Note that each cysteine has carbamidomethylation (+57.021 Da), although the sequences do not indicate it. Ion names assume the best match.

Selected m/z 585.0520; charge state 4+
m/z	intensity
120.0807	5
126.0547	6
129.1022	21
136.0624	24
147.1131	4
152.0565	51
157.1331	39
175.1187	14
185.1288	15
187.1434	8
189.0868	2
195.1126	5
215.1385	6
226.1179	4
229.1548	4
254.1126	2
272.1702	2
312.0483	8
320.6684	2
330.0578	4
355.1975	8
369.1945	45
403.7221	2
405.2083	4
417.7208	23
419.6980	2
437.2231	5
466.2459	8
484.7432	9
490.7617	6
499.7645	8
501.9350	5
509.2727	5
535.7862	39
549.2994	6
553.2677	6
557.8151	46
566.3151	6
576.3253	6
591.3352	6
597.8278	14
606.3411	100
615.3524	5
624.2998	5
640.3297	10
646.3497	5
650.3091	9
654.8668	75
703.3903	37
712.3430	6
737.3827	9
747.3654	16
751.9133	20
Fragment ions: 157.1331 = a2; 175.1187 = y1; 185.1288 = b2; 195.1126 = int PP; 320.6684 = b6^2; 369.1945 = b7^2; 417.7208 = b8^2; 437.2231 = y11^3; 466.2459 = b9^2; 557.8151 = y10-H3PO4^2; 591.3352 = y5-H3PO4; 606.3411 = y11-H3PO4^2; 640.3297 = b6; 654.8668 = y12-H3PO4^2; 703.3903 = y13-H3PO4^2; 737.3827 = b7; 751.9133 = y14-H3PO4^2
Assignment: ALDDKPPPPPPPVGNRPS(ph)IHR
Reliability: 90%
Alternatives: nothing close
Modifications: phosphorylation on S18
Formula: C101H162N31O31P
Monoisotopic mass: 2336.1791 Da
Backbone bonds with an ion: 7 of 20
Source protein: WAS/WASL-interacting protein family member 1 (WIPF1, O43516)
Position in protein: 259-279
Order taken from the database: A1-L2, D3-P6, P11-H20

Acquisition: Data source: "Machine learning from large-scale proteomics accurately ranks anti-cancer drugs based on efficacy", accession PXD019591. The sample under study is from Homo sapiens. Recorded for this sample: material: cancer cell line. Digestion enzyme: trypsin. Mass spectrometer used: Q Exactive Plus.